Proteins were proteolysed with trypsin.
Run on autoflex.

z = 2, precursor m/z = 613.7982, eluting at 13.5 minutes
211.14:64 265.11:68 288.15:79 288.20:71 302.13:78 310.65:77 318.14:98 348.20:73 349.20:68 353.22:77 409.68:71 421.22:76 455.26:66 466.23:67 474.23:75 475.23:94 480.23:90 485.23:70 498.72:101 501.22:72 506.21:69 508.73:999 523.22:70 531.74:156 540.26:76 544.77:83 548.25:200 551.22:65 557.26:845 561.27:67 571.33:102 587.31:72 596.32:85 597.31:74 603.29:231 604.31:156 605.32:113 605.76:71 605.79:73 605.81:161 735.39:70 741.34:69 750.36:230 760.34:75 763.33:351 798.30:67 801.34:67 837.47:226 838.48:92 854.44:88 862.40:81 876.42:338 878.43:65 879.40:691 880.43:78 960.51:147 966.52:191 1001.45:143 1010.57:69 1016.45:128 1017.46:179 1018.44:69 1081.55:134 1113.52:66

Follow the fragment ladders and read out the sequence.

Precursor (2+) at m/z 613.7982: neutral mass 1225.582 Da.

Here is the y series, read from the C-terminus and starting from water plus a proton (19.018):
y? 466.23: +447.21 = a gap that this step does not resolve
y? 603.29: +137.06 = H
y? 750.36: +147.07 = F
y? 879.40: +129.04 = E
y? 1016.45: +137.05 = H
y? 1113.52: +97.07 = P
Subtract the last y ion from the whole peptide (MH+): 113.07 = L/I

Reading, N- to C-terminus: LPHEFH[gap 447.21] (unresolved stretches are given as masses). Leu and Ile weigh the same, so both are written L.

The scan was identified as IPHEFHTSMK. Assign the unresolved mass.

447.21 Da is TSMK, whose residues add up to 447.215.
Total: 1225.591 Da calculated, 1225.582 Da from the precursor.

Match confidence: 0.99
Annotation:
y(8)^2	508.73
y(9)^2	557.26
y(7)	879.40
y(5)	603.29
y(6)	750.36
y(9)-H2O^2	548.25
b(9)-H2O^2	531.74
y(8)	1016.45
b(8)^2	475.23
b(3)	348.20
y(4)	466.23
y(9)	1113.52